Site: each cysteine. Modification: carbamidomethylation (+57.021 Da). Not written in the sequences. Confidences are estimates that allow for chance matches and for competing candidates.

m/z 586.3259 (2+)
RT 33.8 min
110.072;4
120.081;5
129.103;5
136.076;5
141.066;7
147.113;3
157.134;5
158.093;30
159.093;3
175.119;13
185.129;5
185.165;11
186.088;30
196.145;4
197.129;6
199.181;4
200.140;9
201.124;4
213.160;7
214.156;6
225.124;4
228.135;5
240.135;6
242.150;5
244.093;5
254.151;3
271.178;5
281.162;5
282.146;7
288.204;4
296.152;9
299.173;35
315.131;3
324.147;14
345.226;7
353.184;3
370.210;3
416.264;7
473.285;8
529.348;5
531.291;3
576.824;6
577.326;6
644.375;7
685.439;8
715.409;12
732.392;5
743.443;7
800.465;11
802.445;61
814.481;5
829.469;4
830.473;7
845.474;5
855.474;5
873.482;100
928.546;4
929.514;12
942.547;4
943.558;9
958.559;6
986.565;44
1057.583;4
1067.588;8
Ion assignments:
175.119: y1+ +R
288.204: y2+ +L
345.226: y3+ +G
473.285: y4+ +Q
715.409: y6+ +EI
802.445: y7+ +S
873.482: y8+ +A
986.565: y9+ +L
186.088: b2+ +NA
299.173: b3+ +L
370.210: b4+ +A
855.474: y8-H2O+
281.162: b3-H2O+
282.146: b3-NH3+
353.184: b4-NH3+
158.093: a2+
271.178: a3+
577.326: precursor-H2O++
157.134: int(AL-CO)
185.129: int(AL)
214.156: int(IQ-CO)
242.150: int(IQ)
Candidates:
1. NALASEIQGLR - 0.99
Modifications: none
Calculated monoisotopic mass: 1170.6357 Da
Error: +1.3 ppm
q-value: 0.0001

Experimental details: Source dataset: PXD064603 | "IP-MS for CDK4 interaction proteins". Organism of origin: Homo sapiens. Sample conditions: strain: HEK-293T; material: cells; genotype: Flag empty vector; treatment: anti-Flag immunoprecipitation; time: 48 h after transfection; extract: Flag M2-agarose pull-down, SDS-PAGE. Peptides were produced with trypsin as the protease. Acquisition: HCD on Orbitrap Fusion Lumos.